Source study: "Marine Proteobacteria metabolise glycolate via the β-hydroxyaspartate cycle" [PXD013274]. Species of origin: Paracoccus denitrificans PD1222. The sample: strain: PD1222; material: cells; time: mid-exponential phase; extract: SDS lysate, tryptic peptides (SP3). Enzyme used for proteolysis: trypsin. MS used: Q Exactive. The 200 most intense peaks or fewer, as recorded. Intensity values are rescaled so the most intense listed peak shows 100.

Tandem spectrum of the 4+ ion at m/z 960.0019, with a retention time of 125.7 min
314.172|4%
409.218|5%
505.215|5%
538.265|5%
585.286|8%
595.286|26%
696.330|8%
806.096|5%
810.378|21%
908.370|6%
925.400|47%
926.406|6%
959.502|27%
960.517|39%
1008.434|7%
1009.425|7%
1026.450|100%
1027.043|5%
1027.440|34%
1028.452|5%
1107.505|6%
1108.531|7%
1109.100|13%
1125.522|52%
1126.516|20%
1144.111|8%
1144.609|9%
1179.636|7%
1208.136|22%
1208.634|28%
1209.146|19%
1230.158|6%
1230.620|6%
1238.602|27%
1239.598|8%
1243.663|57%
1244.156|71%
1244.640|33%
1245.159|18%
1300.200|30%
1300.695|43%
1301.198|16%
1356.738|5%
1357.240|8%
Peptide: AELEAAGKPIGPNDLLIAAHAYAAGAILVTDNTGEFSR - high, 90%
Mods: none
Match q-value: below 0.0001
From protein: Ribonuclease VapC (vapC, A1AZA1)
Location: 85-122
Taxon: Paracoccus denitrificans
Neutral mass: 3835.978 Da
Order not shown by the fragments: A1-L3, E4-A6, G7-A21, Y22-A23, F36-R38
Peak identities: 314.172 -> b3, 409.218 -> y3, 505.215 -> y9-17^2+, 538.265 -> y4, 585.286 -> b6, 595.286 -> y5, 696.330 -> y6, 810.378 -> y7, 908.370 -> y8-17, 925.400 -> y8, 926.406 -> y8 iso1, 1008.434 -> y9-18, 1009.425 -> y9-17, 1026.450 -> y9, 1027.043 -> b21^2+, 1107.505 -> y10-18, 1125.522 -> y10, 1126.516 -> y10 iso1, 1144.111 -> b23^2+, 1144.609 -> b23^2+ iso1, 1179.636 -> b24^2+, 1208.136 -> b25^2+, 1208.634 -> b25^2+ iso1, 1209.146 -> b25^2+ iso2, 1238.602 -> y11, 1239.598 -> y11 iso1, 1243.663 -> b26^2+, 1244.156 -> b26^2+ iso1, 1300.200 -> b27^2+, 1300.695 -> b27^2+ iso1, 1301.198 -> b27^2+ iso2, 1356.738 -> b28^2+, 1357.240 -> b28^2+ iso1